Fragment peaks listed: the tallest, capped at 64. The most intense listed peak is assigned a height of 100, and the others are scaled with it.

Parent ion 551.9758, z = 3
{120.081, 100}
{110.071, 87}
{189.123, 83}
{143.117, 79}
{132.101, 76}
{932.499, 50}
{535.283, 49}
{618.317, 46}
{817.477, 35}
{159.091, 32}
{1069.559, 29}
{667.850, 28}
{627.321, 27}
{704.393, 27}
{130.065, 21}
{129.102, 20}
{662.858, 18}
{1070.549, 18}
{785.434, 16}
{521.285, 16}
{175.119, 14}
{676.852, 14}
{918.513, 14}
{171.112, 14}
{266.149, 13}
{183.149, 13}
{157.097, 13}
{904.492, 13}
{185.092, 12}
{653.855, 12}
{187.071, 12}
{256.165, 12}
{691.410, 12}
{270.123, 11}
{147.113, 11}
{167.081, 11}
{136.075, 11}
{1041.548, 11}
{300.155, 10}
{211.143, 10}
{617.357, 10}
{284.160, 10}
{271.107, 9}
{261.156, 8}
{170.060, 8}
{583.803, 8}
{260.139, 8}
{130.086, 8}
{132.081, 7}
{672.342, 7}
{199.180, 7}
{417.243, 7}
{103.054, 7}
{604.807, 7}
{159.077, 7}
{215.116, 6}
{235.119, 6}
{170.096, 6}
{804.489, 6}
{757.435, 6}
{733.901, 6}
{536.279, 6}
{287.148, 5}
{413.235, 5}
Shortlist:
1. FRAPEALFHPSVLGL	0.50
2. FRAPEALFHPSVIGL	0.50
These differ only by I and L, which have the same mass.
Neutral mass: 1652.906 Da
Peak annotations for the leading candidate:
132.10,y1
189.12,y2
672.34,b6
785.43,b7
932.50,b8
1069.56,b9
535.28,b9++
583.80,b10++
627.32,b11++
676.85,b12++
171.11,y2-H2O
287.15,b2-NH3
618.32,b11-H2O++
667.85,b12-H2O++
757.44,a7
157.10,PS-CO internal
167.08,PS-H2O internal
185.09,PS internal
235.12,HP internal
266.15,PSV-H2O internal
284.16,PSV internal
110.07,immonium H
120.08,immonium F

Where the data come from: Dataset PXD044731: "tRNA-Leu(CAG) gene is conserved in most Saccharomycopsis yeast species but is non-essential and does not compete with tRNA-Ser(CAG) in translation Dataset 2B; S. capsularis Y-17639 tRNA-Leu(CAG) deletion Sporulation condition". Sample: Saccharomycopsis capsularis. Sample conditions: strain: NRRL Y-17639; genotype: tRNA-Leu(CAG) deletion; material: cells; treatment: sporulation condition; medium: YM agar; time: 24 days at 25 °C. Protease: trypsin. Fragmentation by HCD; spectra measured on Q Exactive.